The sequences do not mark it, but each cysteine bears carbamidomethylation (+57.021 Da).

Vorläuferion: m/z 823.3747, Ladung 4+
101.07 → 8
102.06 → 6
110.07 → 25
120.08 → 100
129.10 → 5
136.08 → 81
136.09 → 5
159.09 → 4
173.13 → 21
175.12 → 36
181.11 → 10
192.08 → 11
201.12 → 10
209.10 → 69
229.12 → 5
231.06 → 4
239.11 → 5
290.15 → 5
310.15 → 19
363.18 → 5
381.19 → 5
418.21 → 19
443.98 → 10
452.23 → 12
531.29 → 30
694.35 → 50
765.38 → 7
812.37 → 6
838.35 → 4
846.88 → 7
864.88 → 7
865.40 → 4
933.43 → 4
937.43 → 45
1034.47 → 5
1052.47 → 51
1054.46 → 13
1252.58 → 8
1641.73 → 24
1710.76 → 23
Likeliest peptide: AHTAAGTADIMSHTFESYFSLDDGAYLQDR
Confidence: secure
Modified residues: none | Calculated mass: 3289.4622 Da | Precursor mass error: +2.3 ppm | Intensity explained: 93% | Cleavages seen: 15 of 29 | Protein match: Alcohol dehydrogenase iron-type/glycerol dehydrogenase GldA domain-containing protein (HMPREF9195_02382, A0AA87TDX6) | Location: 186-215 | Precursor neutral mass: 3289.470 Da | Order taken from the database: A1-H2, G6-E16, Y18-F19, S20-L21, D23-G24
Fragment ions:
101.07 → 8 "imm. Q"
102.06 → 6 "imm. E"
110.07 → 25 "imm. H"
120.08 → 100 "imm. F"
129.10 → 5 "none"
136.08 → 81 "imm. Y"
136.09 → 5 "none"
159.09 → 4 "none"
173.13 → 21 "int. SL-CO"
175.12 → 36 "y1"
181.11 → 10 "a2"
192.08 → 11 "none"
201.12 → 10 "int. SL"
209.10 → 69 "b2"
229.12 → 5 "int. DI"
231.06 → 4 "int. DD"
239.11 → 5 "int. HT"
290.15 → 5 "y2"
310.15 → 19 "b3"
363.18 → 5 "b4-H2O"
381.19 → 5 "b4"
418.21 → 19 "y3"
443.98 → 10 "none"
452.23 → 12 "b5"
531.29 → 30 "y4"
694.35 → 50 "y5"
765.38 → 7 "y6"
812.37 → 6 "b16-H2O^2+"
838.35 → 4 "none"
846.88 → 7 "none"
864.88 → 7 "b17^2+"
865.40 → 4 "none"
933.43 → 4 "none"
937.43 → 45 "y8"
1034.47 → 5 "y9-H2O"
1052.47 → 51 "y9"
1054.46 → 13 "b20-H2O^2+"
1252.58 → 8 "y11"
1641.73 → 24 "b16"
1710.76 → 23 "b17-H2O"

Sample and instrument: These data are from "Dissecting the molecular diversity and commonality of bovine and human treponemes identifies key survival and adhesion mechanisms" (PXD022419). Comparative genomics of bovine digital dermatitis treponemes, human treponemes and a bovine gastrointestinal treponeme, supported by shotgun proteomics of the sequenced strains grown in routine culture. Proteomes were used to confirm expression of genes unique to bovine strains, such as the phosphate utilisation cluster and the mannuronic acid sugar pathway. Sample details: material: cell pellet. Enzyme used for proteolysis: trypsin. The instrument was Q Exactive.